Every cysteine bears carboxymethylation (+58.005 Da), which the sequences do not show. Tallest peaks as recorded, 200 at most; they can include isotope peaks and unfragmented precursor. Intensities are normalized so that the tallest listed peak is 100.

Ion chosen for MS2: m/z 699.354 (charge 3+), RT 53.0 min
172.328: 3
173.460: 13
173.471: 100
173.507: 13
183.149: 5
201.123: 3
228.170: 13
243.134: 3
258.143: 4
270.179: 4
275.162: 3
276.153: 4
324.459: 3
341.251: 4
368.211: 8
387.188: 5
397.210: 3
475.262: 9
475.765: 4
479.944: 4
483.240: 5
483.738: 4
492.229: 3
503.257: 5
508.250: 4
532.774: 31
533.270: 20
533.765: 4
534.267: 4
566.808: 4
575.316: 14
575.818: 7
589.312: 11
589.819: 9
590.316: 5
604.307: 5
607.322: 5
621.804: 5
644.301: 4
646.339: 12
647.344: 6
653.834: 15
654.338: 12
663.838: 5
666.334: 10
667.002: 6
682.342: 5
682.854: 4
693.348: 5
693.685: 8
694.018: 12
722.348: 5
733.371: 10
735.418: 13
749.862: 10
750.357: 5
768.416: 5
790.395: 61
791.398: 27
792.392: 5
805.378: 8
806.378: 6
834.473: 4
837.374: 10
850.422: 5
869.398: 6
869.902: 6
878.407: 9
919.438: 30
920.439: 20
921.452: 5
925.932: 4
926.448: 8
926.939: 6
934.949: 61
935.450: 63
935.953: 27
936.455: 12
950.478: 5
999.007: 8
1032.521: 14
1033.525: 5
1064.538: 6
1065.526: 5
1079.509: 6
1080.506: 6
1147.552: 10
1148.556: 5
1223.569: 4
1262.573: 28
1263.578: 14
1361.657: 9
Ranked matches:
- VKLEQHVDDLEGSLEQEK | firm
Mods: none
Formula: C89H146N24O34
Calculated mass: 2095.0433 Da
Intensity explained: 66%
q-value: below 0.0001
Neutral mass: 2095.040 Da
Order not fixed by the main ion series: E4-Q5, L14-Q16, E17-K18
Identified fragments: int. SL 201.123, b2+ 228.170, int. LE 243.134, y2-H2O+ 258.143, y2+ 276.153, b3+ 341.251, b6++ 368.211, y3-NH3+ 387.188, b8++ 475.262, b8++ 13C 475.765, y9-NH3++ 508.250, b9++ 532.774, b10++ 589.312, y5+ 646.339, y5+ 13C 647.344, b11++ 653.834, b11++ 13C 654.338, y17+++ 666.334, b12++ 682.342, parent-H2O+++ 693.348, parent-NH3+++ 693.685, parent-NH3+++ 13C 694.018, y6+ 733.371, b6+ 735.418, y13++ 749.862, y7+ 790.395, y7+ 13C 791.398, y14-NH3++ 805.378, b7+ 834.473, y15-H2O++ 869.398, y15-H2O++ 13C 869.902, y15++ 878.407, y8+ 919.438, y8+ 13C 920.439, y16-H2O++ 925.932, y16-NH3++ 926.448, y16++ 934.949, y16++ 13C 935.450, y16++ 13C2 935.953, y16++ 13C3 936.455, y17++ 999.007, y9+ 1032.521, y9+ 13C 1033.525, b9+ 1064.538, y10+ 1147.552, y10+ 13C 1148.556, y11+ 1262.573, y11+ 13C 1263.578, y12+ 1361.657

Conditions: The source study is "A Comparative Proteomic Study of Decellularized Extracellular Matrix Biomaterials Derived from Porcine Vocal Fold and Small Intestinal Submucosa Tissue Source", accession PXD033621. The sample was taken from Sus scrofa. Sample details: material: vocal fold; treatment: native (not decellularized). Proteins were subjected to digestion with trypsin. The mass spectrometer used for acquisition was Orbitrap Fusion.